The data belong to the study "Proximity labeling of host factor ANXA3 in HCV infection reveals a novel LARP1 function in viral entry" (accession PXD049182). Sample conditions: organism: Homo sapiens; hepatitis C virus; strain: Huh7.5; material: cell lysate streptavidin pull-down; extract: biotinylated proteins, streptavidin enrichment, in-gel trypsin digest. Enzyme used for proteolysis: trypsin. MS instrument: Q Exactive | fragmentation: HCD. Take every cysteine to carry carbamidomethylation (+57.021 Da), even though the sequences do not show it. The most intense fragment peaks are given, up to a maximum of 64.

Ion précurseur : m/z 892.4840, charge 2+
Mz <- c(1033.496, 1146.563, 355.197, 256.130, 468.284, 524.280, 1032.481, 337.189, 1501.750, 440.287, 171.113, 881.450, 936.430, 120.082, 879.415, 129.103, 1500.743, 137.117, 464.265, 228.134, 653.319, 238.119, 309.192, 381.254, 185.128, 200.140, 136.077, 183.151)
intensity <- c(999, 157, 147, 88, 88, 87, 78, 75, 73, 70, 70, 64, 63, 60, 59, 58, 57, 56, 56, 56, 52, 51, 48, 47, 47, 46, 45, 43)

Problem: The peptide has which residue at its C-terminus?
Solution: It is arginine (R).

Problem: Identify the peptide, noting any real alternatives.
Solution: VAIPASVLPGPEEPGGQR(+10.01), probability 0.99

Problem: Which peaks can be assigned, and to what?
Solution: 185.128 [y1 +R(+10.01)], 524.280 [y5], 653.319 [y6 +E], 879.415 [y8 +PE], 936.430 [y9 +G], 1033.496 [y10 +P], 1146.563 [y11 +L], 1500.743 [y15], 171.113 [b2 +VA], 381.254 [b4 +IP], 238.119 [int PAS-H2O], 256.130 [int PAS], 355.197 [int PASV], 468.284 [int PASVL], 1501.750 [y15 isotope]

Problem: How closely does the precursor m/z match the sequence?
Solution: Taking 892.4825 as the calculated m/z, the error equals +1.7 ppm.

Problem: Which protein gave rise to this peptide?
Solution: Nestin (NES, P48681, Homo sapiens), residues 434 to 451.

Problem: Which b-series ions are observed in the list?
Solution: b2 and b4.